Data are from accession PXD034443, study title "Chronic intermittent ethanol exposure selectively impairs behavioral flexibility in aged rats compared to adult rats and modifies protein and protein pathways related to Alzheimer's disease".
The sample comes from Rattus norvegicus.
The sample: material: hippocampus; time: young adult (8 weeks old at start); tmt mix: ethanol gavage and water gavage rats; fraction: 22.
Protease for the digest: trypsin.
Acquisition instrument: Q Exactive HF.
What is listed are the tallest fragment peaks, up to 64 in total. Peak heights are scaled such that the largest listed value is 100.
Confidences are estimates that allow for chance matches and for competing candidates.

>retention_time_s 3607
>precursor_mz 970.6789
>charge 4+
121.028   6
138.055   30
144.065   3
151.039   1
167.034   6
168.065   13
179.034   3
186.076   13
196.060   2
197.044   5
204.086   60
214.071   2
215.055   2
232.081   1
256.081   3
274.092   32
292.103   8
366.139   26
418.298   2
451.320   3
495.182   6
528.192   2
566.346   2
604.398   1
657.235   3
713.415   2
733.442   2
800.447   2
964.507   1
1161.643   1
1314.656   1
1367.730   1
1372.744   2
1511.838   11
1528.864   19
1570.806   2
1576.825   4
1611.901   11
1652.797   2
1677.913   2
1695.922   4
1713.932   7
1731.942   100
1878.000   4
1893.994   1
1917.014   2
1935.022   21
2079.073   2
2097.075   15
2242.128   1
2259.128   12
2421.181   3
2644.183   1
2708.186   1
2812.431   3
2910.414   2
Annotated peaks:
- y1, 451.320
- b1, 418.298
- b3, 604.398
- b4, 733.442
- b6, 964.507
- oxonium HexNAc fragment, 138.055
- oxonium HexNAc fragment, 144.065
- oxonium HexNAc-2H2O, 168.065
- oxonium HexNAc-H2O, 186.076
- oxonium HexNAc, 204.086
- oxonium NeuAc-H2O, 274.092
- oxonium NeuAc, 292.103
- oxonium HexHexNAc, 366.139
- oxonium Hex2HexNAc, 528.192
- oxonium HexHexNAcNeuAc, 657.235
- Y0, 1528.864
- Y1, 1731.942
- Y1+Fuc, 1878.000
- Y2, 1935.022
- Y3, 2097.075
- Y4, 2259.128
- Y5, 2421.181
Putative peptide: [+304.2071]-LSVEC[+57.0215]AN[+2350.8304]K[+304.2071]
P(correct): 0.90
Modified residues: a TMTpro tag on the N-terminus, carbamidomethylation on C5, an N-glycan of composition HexNAc4Hex5Fuc1NeuAc2 on N7 and a TMTpro tag on K8
Calculated monoisotopic mass: 3878.6880 Da
Precursor mass error: -0.4 ppm
Matched intensity: 79%
Protein's organism: Rattus norvegicus
Measured neutral mass: 3878.686 Da
Order not fixed by the main ion series: S2-V3, C5-A6